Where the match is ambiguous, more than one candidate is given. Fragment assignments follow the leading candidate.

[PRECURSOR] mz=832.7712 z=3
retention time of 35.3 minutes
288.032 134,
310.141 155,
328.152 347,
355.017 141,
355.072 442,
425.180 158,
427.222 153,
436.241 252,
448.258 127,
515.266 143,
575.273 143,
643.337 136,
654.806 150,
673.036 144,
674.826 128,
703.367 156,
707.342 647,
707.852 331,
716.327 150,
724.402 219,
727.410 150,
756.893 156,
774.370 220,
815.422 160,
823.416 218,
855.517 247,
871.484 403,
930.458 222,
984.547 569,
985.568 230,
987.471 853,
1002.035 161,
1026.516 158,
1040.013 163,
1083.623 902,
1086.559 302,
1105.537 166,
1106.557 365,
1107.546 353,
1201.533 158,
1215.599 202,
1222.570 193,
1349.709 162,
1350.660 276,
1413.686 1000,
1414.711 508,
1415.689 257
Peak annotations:
1413.686: y13
1083.623: b10
987.471: y9
707.342: y13(2+)
984.547: b9
871.484: b8
328.152: internal PTE
1086.559: y10
436.241: b8(2+)
930.458: y8
774.370: y6
724.402: b7
1215.599: y11
756.893: y14(2+)
310.141: internal PTE-H2O
427.222: internal VPTE
515.266: internal PGNVF
Top candidate: DLKPGNVFLVPTEVGGVMMEHVK
Assignment confidence: 90%
Alternative assignments: none found
PTMs: none | Formula: C112H182N28O32S2 | Calculated mass: 2495.2916 Da | Intensity explained: 52% | Taxon: Myxococcus xanthus | Residues whose order the peaks leave open: D1-V7, P11-T12, G16-V17, M18-K23

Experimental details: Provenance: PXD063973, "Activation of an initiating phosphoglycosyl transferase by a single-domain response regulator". Sampled organism(s): Myxococcus xanthus DK 1622. The sample: strain: DK1622 background; material: cells. Proteolytic enzyme: trypsin. Run on Orbitrap Exploris 480, fragmented with HCD.